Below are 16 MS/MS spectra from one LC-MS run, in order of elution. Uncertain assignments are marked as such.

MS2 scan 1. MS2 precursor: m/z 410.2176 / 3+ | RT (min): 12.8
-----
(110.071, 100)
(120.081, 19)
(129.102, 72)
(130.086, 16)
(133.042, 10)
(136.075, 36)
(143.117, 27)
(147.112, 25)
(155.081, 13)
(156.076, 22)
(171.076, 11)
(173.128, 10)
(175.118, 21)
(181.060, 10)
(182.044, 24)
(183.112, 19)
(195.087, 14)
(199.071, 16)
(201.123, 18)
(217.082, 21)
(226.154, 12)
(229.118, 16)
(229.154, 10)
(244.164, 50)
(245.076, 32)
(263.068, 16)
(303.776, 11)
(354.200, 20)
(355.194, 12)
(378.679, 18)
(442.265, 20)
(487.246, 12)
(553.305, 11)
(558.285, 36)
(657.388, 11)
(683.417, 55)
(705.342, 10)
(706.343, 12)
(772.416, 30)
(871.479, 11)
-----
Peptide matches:
  LDEVDSKPTPK (confidence 0.99)
Error: -3.0 ppm; Observed mass: 1227.631 Da; Order not fixed by the main ion series: S6-K7, P8-T9
What each peak is: 129.102 (y1-18), 130.086 (y1-17), 147.112 (y1), 201.123 (a2), 226.154 (y2-18), 229.118 (b2), 244.164 (y2), 442.265 (y4), 558.285 (y10^2+), 657.388 (y6), 772.416 (y7), 871.479 (y8)

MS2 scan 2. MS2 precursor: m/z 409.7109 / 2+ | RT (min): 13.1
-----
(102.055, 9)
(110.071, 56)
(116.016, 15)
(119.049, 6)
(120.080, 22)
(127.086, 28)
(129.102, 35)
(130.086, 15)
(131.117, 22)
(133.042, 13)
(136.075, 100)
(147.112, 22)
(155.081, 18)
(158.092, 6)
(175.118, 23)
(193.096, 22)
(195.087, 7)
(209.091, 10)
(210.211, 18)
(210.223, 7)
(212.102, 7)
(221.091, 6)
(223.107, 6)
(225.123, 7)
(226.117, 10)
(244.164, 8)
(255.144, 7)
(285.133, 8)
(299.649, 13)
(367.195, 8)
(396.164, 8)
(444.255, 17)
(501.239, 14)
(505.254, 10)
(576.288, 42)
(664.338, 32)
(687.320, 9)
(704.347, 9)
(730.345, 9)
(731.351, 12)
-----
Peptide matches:
  GPGYATPR (confidence 0.95)
Error: -1.2 ppm; Observed mass: 817.407 Da; Order not fixed by the main ion series: G1-P2, A5-P7
What each peak is: 127.086 (a2), 136.075 (immonium Y), 155.081 (b2), 158.092 (y1-17), 175.118 (y1), 212.102 (b3), 255.144 (y2-17), 444.255 (y4), 664.338 (y6)

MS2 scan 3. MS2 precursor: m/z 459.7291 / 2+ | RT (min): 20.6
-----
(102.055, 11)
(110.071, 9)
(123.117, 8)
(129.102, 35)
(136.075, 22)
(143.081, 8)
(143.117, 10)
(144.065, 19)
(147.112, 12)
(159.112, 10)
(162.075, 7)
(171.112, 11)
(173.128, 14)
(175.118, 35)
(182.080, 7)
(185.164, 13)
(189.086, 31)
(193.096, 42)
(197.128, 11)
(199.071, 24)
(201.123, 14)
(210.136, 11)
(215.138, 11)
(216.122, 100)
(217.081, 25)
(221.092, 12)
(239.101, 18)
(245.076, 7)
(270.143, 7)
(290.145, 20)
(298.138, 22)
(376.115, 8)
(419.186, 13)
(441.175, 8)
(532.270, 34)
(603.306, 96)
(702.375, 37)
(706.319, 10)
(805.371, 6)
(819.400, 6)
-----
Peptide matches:
  DTVALEDR (confidence 0.99)
Error: -1.9 ppm; Observed mass: 917.444 Da; Order not fixed by the main ion series: D1-T2
What each peak is: 102.055 (immonium E), 143.117 (int VA-28), 171.112 (int VA), 173.128 (int TV-28), 175.118 (y1), 189.086 (a2), 199.071 (b2-18), 201.123 (int TV), 217.081 (b2), 245.076 (int ED), 290.145 (y2), 298.138 (b3-18), 419.186 (y3), 532.270 (y4), 603.306 (y5), 702.375 (y6)

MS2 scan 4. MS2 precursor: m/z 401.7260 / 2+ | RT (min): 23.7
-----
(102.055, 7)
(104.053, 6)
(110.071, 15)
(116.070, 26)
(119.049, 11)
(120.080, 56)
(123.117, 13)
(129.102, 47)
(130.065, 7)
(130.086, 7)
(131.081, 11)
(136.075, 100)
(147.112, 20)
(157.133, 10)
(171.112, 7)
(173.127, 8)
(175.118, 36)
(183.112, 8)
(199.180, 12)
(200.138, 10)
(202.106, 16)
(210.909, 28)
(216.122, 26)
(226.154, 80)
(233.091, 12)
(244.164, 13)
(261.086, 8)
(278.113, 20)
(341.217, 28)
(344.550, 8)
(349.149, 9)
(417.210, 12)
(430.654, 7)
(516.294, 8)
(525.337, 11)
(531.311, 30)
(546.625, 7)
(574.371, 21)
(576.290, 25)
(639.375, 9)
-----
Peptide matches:
  YNAIPKP (confidence 0.99)
Error: -1.3 ppm; Observed mass: 801.437 Da; Order not fixed by the main ion series: none
What each peak is: 116.070 (y1), 136.075 (immonium Y), 226.154 (y2-18), 244.164 (y2), 261.086 (b2-17), 278.113 (b2), 341.217 (y3), 349.149 (b3), 525.337 (y5), 639.375 (y6)

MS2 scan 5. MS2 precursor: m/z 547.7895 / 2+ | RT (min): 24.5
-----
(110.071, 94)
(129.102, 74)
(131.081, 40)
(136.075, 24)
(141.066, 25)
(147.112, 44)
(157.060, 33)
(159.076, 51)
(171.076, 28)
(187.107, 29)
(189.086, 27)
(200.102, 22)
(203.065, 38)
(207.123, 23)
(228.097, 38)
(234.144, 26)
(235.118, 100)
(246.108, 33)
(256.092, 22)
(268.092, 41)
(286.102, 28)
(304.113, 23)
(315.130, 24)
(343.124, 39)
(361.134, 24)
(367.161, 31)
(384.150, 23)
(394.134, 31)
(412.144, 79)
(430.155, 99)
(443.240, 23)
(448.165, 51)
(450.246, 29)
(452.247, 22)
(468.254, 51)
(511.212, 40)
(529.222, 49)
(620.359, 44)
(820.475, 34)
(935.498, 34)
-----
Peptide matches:
  ASDSLTTSALK isolated at M+1 (confidence 0.99)
Observed mass: 1093.564 Da (M+1 peak); Order not fixed by the main ion series: A1-S2, T6-L10
What each peak is: 129.102 (y1-18), 131.081 (a2), 141.066 (b2-18), 147.112 (y1), 159.076 (b2), 246.108 (a3), 256.092 (b3-18), 343.124 (b4-18), 361.134 (b4), 468.254 (y9^2+), 620.359 (y6), 820.475 (y8), 935.498 (y9)

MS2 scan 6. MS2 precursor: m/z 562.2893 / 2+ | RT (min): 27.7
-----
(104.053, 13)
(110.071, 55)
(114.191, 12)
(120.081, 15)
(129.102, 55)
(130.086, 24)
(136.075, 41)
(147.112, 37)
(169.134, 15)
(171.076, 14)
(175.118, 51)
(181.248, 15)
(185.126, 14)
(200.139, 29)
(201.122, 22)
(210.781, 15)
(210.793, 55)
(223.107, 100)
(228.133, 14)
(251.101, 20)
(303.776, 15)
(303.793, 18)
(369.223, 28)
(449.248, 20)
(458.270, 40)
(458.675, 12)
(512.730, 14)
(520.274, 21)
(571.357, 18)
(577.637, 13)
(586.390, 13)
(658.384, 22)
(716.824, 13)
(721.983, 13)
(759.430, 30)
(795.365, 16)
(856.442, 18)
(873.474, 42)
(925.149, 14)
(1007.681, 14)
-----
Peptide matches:
  SYNTSLPVSR (confidence 0.99)
Error: -2.6 ppm; Observed mass: 1122.564 Da; Order not fixed by the main ion series: S1-Y2, P7-S9
What each peak is: 136.075 (immonium Y), 175.118 (y1), 223.107 (a2), 251.101 (b2), 458.270 (y4), 571.357 (y5), 658.384 (y6), 759.430 (y7), 856.442 (y8-17), 873.474 (y8)

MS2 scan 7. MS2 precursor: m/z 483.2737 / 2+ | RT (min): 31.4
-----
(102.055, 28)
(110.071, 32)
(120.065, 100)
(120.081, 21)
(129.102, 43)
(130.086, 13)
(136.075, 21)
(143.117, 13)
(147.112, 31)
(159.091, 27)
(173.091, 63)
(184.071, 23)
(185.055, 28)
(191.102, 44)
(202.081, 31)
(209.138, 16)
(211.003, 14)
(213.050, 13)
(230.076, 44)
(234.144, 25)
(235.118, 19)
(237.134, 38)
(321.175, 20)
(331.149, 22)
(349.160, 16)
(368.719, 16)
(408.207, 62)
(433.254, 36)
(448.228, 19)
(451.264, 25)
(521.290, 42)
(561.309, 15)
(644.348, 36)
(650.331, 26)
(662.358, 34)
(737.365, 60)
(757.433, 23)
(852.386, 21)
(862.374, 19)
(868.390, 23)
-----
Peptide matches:
  NPHVITIAT (confidence 0.99)
Error: -1.4 ppm; Observed mass: 964.533 Da; Order not fixed by the main ion series: N1-H3
What each peak is: 102.055 (y1-18), 110.071 (immonium H), 120.065 (y1), 173.091 (y2-18), 191.102 (y2), 331.149 (b3-18), 349.160 (b3), 368.719 (y7-18^2+), 448.228 (b4), 451.264 (int HVIT), 561.309 (b5), 644.348 (b6-18), 662.358 (b6), 757.433 (b7-18)

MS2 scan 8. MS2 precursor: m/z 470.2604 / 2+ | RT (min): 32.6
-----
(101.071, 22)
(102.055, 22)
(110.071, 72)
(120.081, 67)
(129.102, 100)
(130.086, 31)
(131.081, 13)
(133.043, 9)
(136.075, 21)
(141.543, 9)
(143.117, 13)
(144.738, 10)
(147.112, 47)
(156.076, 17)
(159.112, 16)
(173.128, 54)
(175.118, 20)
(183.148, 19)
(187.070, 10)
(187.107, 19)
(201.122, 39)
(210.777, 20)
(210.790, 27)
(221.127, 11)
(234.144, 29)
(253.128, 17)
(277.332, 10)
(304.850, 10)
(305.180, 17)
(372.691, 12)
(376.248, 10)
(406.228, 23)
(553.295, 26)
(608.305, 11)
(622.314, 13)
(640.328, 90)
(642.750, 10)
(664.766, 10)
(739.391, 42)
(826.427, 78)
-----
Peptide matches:
  LSVSFTASK (confidence 0.99)
Error: -1.1 ppm; Observed mass: 938.506 Da; Order not fixed by the main ion series: none
What each peak is: 120.081 (immonium F), 129.102 (y1-18), 130.086 (y1-17), 147.112 (y1), 159.112 (int SV-28), 173.128 (a2), 187.107 (int SV), 201.122 (b2), 234.144 (y2), 305.180 (y3), 406.228 (y4), 553.295 (y5), 622.314 (y6-18), 640.328 (y6), 739.391 (y7), 826.427 (y8)

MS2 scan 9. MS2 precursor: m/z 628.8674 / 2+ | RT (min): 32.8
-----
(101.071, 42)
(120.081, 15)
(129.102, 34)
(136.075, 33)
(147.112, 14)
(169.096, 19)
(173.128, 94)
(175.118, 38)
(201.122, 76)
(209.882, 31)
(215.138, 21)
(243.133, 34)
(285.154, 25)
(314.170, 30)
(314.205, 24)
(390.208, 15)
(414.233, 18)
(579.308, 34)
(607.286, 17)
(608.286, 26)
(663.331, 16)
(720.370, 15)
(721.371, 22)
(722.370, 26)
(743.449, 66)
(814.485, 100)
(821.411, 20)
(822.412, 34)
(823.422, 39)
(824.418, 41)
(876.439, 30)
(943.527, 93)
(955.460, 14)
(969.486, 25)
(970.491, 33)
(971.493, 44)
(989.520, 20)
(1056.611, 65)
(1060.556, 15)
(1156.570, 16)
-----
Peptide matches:
  TVLEALGNVK[Carbamidomethyl]R (confidence 0.70)
  something else (confidence 0.30)
Observed mass: 1255.720 Da
What each peak is: 173.128 (a2), 175.118 (y1), 201.122 (b2), 215.138 (int LE-28), 243.133 (int LE), 285.154 (int LGN), 314.170 (int LEA), 314.205 (b3), 743.449 (y6), 814.485 (y7), 943.527 (y8), 1056.611 (y9)

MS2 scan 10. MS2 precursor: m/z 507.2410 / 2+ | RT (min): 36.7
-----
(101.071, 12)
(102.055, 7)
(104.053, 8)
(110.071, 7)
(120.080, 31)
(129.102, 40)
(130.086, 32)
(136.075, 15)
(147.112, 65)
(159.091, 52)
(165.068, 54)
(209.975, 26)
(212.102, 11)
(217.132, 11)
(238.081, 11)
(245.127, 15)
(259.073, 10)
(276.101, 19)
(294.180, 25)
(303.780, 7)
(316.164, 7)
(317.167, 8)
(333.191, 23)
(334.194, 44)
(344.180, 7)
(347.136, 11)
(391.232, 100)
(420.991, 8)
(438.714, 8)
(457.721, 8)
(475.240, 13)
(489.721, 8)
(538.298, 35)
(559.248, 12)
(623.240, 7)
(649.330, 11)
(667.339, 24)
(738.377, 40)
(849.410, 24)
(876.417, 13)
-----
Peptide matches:
  M[Oxidation]QAEFPFK (confidence 0.99)
Error: -1.3 ppm; Observed mass: 1012.467 Da; Order not fixed by the main ion series: M1-Q2
What each peak is: 101.071 (immonium Q), 102.055 (immonium E), 104.053 (immonium M), 120.080 (immonium F), 129.102 (y1-18), 130.086 (y1-17), 147.112 (y1), 212.102 (b2-64), 217.132 (int FP-28), 245.127 (int FP), 259.073 (b2-17), 276.101 (b2), 294.180 (y2), 347.136 (b3), 391.232 (y3), 475.240 (precursor-64^2+), 538.298 (y4), 559.248 (b5-64), 623.240 (b5), 649.330 (y5-18), 667.339 (y5), 738.377 (y6), 849.410 (y7-17)

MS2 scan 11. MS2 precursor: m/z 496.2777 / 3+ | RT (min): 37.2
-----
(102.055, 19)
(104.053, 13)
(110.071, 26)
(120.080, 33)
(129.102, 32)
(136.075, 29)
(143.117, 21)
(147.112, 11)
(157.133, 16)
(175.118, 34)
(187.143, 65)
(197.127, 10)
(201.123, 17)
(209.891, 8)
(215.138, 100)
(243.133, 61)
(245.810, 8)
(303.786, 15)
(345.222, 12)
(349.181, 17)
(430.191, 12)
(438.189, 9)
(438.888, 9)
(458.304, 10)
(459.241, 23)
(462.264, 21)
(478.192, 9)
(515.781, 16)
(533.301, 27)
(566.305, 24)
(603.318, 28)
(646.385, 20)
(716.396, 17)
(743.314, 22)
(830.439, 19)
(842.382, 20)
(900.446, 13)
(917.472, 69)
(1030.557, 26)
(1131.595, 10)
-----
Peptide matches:
  LEITISNLNK[Carbamidomethyl]ER (confidence 0.65)
  LEITISNLNKE[Carbamidomethyl]R (confidence 0.05)
  something else (confidence 0.30)
Observed mass: 1485.811 Da
What each peak is under the best match: 102.055 (immonium E), 175.118 (y1), 201.123 (int IS), 215.138 (a2), 243.133 (b2), 459.241 (y7^2+), 515.781 (y8^2+), 566.305 (y9^2+), 603.318 (y4), 716.396 (y5), 830.439 (y6), 900.446 (y7-17), 917.472 (y7), 1030.557 (y8), 1131.595 (y9)

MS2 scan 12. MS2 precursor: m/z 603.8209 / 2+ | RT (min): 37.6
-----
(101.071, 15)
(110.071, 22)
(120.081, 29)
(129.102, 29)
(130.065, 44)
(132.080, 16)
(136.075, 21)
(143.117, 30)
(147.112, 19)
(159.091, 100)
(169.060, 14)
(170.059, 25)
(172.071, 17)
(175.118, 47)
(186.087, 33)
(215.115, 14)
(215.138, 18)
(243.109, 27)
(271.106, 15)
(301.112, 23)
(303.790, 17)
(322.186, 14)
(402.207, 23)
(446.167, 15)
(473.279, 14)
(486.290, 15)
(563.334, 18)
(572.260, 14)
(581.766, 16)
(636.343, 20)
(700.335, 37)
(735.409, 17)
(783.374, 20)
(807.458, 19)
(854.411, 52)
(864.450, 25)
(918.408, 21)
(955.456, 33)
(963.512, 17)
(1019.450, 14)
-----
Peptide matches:
  NGAVEVYGLAGR isolated at M+1 (confidence 0.90)
Observed mass: 1205.627 Da (M+1 peak); Order not fixed by the main ion series: N1-G2, G8-G11
What each peak is: 136.075 (immonium Y), 172.071 (b2), 175.118 (y1), 215.115 (a3), 243.109 (b3), 473.279 (y5), 636.343 (y6), 735.409 (y7), 864.450 (y8), 963.512 (y9)

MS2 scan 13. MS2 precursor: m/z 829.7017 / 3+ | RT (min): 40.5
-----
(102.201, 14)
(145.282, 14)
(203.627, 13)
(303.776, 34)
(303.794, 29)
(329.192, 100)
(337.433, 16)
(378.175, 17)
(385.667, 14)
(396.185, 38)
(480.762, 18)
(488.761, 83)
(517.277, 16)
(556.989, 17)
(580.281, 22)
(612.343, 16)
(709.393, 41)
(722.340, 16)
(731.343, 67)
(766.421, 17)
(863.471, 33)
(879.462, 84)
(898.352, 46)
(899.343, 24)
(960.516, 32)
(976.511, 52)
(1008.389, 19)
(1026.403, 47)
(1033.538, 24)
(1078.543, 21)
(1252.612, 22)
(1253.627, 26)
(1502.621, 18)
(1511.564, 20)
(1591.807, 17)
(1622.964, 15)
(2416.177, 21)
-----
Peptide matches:
  GAP[Oxidation]GPQGPC[Carbamidomethyl]GMPGNC[Carbamidomethyl]GPP[Oxidation]GPP[Oxidation]GLPGR (confidence 0.30)
  something else (confidence 0.70)
Observed mass: 2486.083 Da
What each peak is: 329.192 (y3), 378.175 (b5-18), 396.185 (b5), 488.761 (y10^2+), 517.277 (y11^2+), 612.343 (y6), 709.393 (y7), 731.343 (y15^2+), 766.421 (y8), 879.462 (y9), 976.511 (y10), 1008.389 (b11-18), 1026.403 (b11), 1033.538 (y11), 1511.564 (b16)

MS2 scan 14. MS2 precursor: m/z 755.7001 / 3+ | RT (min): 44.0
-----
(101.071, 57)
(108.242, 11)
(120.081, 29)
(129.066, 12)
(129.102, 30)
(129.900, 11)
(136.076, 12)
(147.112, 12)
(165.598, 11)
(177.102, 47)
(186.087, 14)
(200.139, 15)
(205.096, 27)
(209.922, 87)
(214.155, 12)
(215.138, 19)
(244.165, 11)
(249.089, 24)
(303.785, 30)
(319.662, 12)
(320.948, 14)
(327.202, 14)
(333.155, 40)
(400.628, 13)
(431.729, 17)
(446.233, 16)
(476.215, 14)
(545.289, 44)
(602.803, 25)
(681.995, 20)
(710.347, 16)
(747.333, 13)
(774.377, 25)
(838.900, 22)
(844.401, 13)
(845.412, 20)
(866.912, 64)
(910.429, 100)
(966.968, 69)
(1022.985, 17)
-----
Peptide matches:
  GFQLSGEQVDDQVPYRPSSR (confidence 0.90)
Error: -1.6 ppm; Observed mass: 2264.078 Da; Order not fixed by the main ion series: G1-F2, G6-D10, Q12-V13, P14-R16, P17-R20
What each peak is: 101.071 (immonium Q), 120.081 (immonium F), 136.076 (immonium Y), 177.102 (a2), 205.096 (b2), 333.155 (b3), 431.729 (y7^2+), 446.233 (b4), 545.289 (y9^2+), 602.803 (y10^2+), 845.412 (y7-17), 866.912 (y15^2+), 910.429 (b16^2+), 966.968 (y17^2+)

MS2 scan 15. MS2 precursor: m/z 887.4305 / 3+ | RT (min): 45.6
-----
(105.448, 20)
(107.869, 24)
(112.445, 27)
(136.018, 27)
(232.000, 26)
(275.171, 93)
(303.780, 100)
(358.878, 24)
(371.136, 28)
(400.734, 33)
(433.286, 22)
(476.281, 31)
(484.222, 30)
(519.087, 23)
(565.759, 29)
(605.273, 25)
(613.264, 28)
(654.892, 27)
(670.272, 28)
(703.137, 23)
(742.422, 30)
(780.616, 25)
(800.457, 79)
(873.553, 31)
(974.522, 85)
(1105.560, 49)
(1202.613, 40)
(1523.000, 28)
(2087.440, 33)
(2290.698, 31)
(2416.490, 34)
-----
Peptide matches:
  QLTM[Oxidation]SSIQSSSVSTTMSSPQVTVTR isolated at M+1 (confidence 0.35)
  QLTM[Oxidation]SSIQ[Deamidated]SSSVSTTMSSPQVTVTR (confidence 0.10)
  Q[Deamidated]LTM[Oxidation]SSIQSSSVSTTMSSPQVTVTR (confidence 0.10)
  something else (confidence 0.45)
Observed mass: 2659.270 Da (M+1 peak)
What each peak is under the best match: 400.734 (y7^2+), 476.281 (y4), 800.457 (y7), 974.522 (y9), 1105.560 (y10)

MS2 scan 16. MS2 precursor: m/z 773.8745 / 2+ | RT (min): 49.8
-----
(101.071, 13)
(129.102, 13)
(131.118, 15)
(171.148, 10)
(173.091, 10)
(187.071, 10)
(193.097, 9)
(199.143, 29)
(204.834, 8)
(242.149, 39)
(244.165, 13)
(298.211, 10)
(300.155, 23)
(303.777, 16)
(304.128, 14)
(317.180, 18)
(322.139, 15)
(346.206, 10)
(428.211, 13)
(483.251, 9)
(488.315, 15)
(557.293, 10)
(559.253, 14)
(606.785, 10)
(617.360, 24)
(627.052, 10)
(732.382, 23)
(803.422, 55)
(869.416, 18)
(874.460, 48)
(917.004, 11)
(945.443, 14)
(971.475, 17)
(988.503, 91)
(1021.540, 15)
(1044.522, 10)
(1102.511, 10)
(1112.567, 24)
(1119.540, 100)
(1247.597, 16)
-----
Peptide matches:
  ADLQMNAADESLLR (confidence 0.99)
Error: -7.3 ppm; Observed mass: 1545.734 Da; Order not fixed by the main ion series: A1-D2, S11-R14
What each peak is: 101.071 (immonium Q), 187.071 (b2), 242.149 (int LQ), 300.155 (b3), 428.211 (b4), 488.315 (y4), 559.253 (b5), 617.360 (y5), 732.382 (y6), 803.422 (y7), 874.460 (y8), 971.475 (y9-17), 988.503 (y9), 1102.511 (y10-17), 1119.540 (y10), 1247.597 (y11)

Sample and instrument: The sample is from Actinia fragacea. Experimental condition: extract: SDT buffer protein extract, trypsin digest. Protein cleavage by trypsin. The measurements used Q Exactive HF as the mass spectrometer and HCD for fragmentation.